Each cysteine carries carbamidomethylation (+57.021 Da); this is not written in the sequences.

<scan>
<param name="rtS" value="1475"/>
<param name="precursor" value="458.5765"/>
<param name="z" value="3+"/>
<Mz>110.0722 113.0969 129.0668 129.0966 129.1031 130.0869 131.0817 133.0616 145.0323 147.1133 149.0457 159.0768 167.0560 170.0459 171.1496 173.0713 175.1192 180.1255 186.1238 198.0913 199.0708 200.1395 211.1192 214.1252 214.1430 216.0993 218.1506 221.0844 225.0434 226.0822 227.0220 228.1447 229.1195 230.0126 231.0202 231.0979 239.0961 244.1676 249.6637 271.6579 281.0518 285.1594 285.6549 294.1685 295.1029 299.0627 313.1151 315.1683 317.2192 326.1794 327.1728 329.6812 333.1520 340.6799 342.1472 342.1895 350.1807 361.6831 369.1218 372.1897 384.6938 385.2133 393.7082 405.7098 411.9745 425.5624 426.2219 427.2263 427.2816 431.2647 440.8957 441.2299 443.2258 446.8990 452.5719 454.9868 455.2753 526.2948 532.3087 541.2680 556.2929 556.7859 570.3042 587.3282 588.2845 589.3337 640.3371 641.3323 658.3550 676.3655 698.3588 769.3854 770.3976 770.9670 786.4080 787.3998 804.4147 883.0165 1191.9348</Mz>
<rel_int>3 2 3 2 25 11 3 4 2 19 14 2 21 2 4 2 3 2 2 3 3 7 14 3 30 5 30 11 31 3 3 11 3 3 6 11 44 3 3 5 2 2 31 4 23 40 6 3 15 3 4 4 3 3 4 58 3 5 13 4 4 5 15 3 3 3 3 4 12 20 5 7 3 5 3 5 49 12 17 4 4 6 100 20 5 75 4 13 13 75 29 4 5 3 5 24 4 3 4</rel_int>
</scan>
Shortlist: {"ARNLDQSGTNVAK": "very strong, 99%"}
Chemical formula: C55H96N20O21
Mass error: +1.3 ppm
Explained intensity: 59%
Backbone bonds with an ion: 11 of 12
Source protein: Apolipoprotein L2 (APOL2, Q9BQE5)
Position in protein: 181-193
Order not shown by the fragments: A1-R2
Marked peaks: 129.1031 y1-H2O; 130.0869 y1-NH3; 131.0817 int(GT-CO); 147.1133 y1; 159.0768 int(GT); 200.1395 y2-H2O; 211.1192 b2-NH3; 216.0993 int(QS); 218.1506 y2; 228.1447 b2; 229.1195 int(LD); 285.6549 b5++; 315.1683 int(TNV); 317.2192 y3; 329.6812 y7-H2O++; 340.6799 b6-H2O++; 342.1895 b3; 372.1897 int(GTNV); 393.7082 y8-H2O++; 427.2816 a4; 431.2647 y4; 452.5719 precursor-H2O+++; 455.2753 b4; 532.3087 y5; 570.3042 b5; 589.3337 y6; 658.3550 y7-H2O; 676.3655 y7; 698.3588 b6; 786.4080 y8-H2O; 787.3998 y8-NH3; 804.4147 y8

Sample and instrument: Derived from Homo sapiens. The experiment used HCD for fragmentation.